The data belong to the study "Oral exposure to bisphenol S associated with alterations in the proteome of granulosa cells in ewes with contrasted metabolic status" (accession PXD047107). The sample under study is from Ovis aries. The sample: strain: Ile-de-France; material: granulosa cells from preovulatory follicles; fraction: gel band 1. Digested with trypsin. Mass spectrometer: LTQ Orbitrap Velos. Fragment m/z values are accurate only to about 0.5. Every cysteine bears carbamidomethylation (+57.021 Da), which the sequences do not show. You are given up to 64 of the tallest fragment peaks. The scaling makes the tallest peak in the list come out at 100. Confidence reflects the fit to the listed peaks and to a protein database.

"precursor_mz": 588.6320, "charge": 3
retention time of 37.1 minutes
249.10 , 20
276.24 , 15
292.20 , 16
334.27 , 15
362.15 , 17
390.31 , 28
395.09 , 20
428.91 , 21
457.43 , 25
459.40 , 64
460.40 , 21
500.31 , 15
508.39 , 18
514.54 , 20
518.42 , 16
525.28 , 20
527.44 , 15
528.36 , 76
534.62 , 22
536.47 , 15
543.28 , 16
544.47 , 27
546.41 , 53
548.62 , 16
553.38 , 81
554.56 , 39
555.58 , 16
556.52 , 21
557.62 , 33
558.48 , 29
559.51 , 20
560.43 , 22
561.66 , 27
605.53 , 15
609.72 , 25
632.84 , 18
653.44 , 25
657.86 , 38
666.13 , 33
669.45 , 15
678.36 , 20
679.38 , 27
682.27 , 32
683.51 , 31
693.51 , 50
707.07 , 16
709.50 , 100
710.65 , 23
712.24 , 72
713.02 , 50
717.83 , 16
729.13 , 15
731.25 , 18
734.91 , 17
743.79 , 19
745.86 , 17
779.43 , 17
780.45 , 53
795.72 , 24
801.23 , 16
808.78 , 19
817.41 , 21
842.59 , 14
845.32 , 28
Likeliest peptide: HSAVLGQYQAYSGQVR (0.99)
Mods: none; Theoretical neutral mass: 1762.8751 Da; Precursor error: -0.5 ppm; Share of listed intensity explained: 34%; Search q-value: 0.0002
Fragment assignments: y4 = 459.40; y5 = 546.41; y6 = 709.50; y7 = 780.45; y9^2 = 536.47; y13^2 = 734.91; b5 = 508.39; b7 = 693.51; b8^2 = 428.91; b10^2 = 528.36; b12^2 = 653.44; b13^2 = 682.27; b15^2 = 795.72; y4 M+1 = 460.40; y6 M+1 = 710.65